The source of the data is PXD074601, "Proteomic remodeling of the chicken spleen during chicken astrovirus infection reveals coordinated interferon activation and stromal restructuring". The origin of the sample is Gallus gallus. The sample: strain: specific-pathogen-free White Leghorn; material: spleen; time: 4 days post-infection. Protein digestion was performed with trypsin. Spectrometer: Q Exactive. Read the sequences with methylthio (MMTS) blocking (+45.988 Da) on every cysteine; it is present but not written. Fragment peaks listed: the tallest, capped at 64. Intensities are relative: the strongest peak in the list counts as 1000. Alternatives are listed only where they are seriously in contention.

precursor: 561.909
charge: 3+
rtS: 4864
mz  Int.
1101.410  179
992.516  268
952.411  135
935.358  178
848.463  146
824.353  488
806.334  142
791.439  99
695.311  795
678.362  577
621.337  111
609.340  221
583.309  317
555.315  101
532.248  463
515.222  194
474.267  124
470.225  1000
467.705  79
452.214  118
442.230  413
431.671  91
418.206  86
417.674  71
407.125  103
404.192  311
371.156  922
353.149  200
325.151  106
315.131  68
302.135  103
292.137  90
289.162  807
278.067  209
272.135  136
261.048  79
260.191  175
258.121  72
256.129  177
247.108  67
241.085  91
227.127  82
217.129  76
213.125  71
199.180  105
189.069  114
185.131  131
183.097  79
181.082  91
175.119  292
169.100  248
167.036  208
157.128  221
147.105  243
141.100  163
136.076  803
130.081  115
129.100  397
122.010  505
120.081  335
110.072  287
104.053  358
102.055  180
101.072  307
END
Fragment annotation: 470.225 [b5], 371.156 [b4], 289.162 [y2], 136.076 [imm(Y)], 695.311 [y5], 824.353 [y6], 532.248 [y4], 442.230 [a5], 583.309 [b6], 404.192 [y3], 101.072 [imm(Q)], 175.119 [y1], 169.100 [b2], 353.149 [b4-H2O], 515.222 [y4-NH3], 102.055 [imm(E)], 1101.410 [y8], 256.129 [b3], 141.100 [a2], 272.135 [y2-NH3], 952.411 [y7], 452.214 [b5-H2O], 302.135 [int(SDV)], 555.315 [a6], 467.705 [y7-H2O^2]
Proposed peptides:
#1 PASDVICQEYQDNR [99%]
PTMs: only the fixed ones | Chemical formula: C68H106N20O26S2 | Monoisotopic mass: 1682.7029 Da | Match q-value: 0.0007 | Source protein: Albumin (ALB, P19121) | Protein's organism: Gallus gallus | Neutral mass: 1682.705 Da | Residues the ladder does not order: P1-A2